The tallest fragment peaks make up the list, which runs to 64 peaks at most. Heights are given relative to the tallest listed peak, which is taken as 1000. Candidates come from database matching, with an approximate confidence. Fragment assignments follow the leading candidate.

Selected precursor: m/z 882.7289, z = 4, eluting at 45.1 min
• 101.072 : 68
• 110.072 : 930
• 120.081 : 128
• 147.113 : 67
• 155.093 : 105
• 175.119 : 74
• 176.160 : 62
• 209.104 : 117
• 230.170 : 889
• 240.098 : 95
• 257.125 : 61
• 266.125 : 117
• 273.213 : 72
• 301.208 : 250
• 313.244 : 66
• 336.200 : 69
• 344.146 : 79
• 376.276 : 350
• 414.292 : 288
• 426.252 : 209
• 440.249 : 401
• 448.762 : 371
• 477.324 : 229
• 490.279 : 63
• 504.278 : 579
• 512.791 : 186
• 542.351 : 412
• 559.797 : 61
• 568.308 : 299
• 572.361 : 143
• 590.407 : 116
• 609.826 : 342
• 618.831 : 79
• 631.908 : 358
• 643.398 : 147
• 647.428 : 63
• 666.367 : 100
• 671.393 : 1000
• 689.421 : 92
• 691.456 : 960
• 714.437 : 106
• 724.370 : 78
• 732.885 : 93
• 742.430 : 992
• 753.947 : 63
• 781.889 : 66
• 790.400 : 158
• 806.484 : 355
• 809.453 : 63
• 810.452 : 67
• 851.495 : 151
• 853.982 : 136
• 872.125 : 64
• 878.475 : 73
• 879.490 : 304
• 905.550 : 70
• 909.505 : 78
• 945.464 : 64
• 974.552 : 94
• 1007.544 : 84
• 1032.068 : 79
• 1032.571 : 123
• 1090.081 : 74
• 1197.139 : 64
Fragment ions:
101.072	immonium Q
110.072	immonium H
209.104	AH internal
230.170	intact tag
257.125	QQ internal
266.125	HQ internal
273.213	a1
301.208	b1
344.146	LDD internal
376.276	y1
414.292	b2
440.249	b6^2
477.324	y2
504.278	b7^2
542.351	b3
559.797	b8-NH3^2
568.308	b8^2
572.361	DK(tmt)V internal
590.407	y3
609.826	b9-H2O^2
618.831	b9^2
631.908	y7^2
643.398	a4
666.367	b10-H2O^2
671.393	b4
689.421	y8^2
691.456	y4
714.437	a5
724.370	b11-NH3^2
732.885	b11^2
742.430	b5
753.947	y9^2
781.889	b12-NH3^2
790.400	b12^2
806.484	y5
809.453	y10-H2O^2
851.495	a6
853.982	y11^2
879.490	b6
905.550	y6
909.505	y12-NH3^2
974.552	y13^2
1007.544	b7
1032.068	y14^2
1032.571	y14^2 13C
Top candidate: (tmt)-ALQEAHQQTLDDLQAEEDK(tmt)VN(deam)TLTK(tmt) via the M+1 peak
Reliability: 90%
Close rivals: none in contention
Formula: C143[13C]12H255N36[15N]3O53
Monoisotopic mass: 3525.8771 Da
Share of listed intensity explained: 86%
Residues the ladder does not order: L10-D11, L13-Q14, A15-E16

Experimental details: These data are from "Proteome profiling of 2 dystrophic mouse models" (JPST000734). The material is from Mus musculus. Conditions of this sample: strain: C57BL/6 background; material: tibialis anterior muscle; health: mixed: healthy and Duchenne muscular dystrophy models; time: 80 weeks of age; multiplexed genotypes: wild type, mdx, mdx52 (3 mice each); fraction: IEF fraction 28. Peptides were produced with trypsin as the protease. Mass spectrometer Q Exactive, fragmentation HCD.